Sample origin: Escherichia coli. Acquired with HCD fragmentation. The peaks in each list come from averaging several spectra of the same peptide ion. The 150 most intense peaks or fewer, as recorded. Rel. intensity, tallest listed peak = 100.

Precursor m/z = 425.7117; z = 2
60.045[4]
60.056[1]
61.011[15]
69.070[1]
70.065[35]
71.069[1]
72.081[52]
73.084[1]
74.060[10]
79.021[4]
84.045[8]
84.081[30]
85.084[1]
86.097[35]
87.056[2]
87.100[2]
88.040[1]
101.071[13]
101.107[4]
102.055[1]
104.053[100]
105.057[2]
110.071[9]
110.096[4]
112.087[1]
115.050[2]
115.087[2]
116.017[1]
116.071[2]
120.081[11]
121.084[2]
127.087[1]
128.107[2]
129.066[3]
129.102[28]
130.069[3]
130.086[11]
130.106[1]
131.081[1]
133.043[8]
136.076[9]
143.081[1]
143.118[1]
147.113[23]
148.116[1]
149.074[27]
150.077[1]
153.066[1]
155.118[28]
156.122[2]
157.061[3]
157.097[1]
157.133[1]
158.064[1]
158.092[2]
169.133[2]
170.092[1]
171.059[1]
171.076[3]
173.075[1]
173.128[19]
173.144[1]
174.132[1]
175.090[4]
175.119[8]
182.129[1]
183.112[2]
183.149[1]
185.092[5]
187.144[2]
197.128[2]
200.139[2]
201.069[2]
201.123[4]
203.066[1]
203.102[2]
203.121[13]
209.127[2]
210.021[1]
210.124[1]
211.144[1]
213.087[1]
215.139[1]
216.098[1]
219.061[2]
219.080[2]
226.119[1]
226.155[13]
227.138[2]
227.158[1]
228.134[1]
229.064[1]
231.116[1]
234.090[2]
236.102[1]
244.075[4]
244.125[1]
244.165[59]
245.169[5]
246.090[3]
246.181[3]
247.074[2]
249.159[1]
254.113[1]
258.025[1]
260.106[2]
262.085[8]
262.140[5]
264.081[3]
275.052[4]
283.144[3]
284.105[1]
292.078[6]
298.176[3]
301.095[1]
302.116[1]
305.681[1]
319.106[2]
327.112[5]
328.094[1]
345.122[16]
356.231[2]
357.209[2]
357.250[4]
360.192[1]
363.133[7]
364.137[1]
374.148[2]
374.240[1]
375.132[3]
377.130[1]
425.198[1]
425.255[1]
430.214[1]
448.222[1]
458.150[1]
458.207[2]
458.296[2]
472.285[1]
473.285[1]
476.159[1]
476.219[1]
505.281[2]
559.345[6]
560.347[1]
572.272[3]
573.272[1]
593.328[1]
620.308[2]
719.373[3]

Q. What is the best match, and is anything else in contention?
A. MC[Carbamidomethyl]TTLPK
Match confidence: confident

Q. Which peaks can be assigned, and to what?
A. 70.065 imm P, 71.069 imm P isotope, 74.060 imm T, 84.081 imm K-NH3, 85.084 imm K-NH3 isotope, 86.097 imm L/I, 87.100 imm L/I isotope, 101.107 imm K, 104.053 imm M, 105.057 imm M isotope, 129.102 y1-H2O, 130.086 y1-NH3, 130.106 y1-H2O isotope, 133.043 imm C(cam), 147.113 y1, 148.116 y1 isotope, 226.155 y2-H2O, 227.138 y2-NH3, 227.158 y2-H2O isotope, 244.165 y2, 245.169 y2 isotope, 264.081 a2, 292.078 b2, 345.122 int. C[Carbamidomethyl]TT-H2O, 357.250 y3, 360.192 y6++, 363.133 int. C[Carbamidomethyl]TT, 364.137 int. C[Carbamidomethyl]TT isotope, 458.296 y4, 476.159 b4-H2O, 476.219 int. C[Carbamidomethyl]TTL, 559.345 y5, 560.347 y5 isotope, 719.373 y6

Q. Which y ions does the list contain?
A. y1, y2, y3, y4, y5 and y6.

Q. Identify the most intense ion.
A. m/z 104.053 = imm M; the immonium ion of methionine.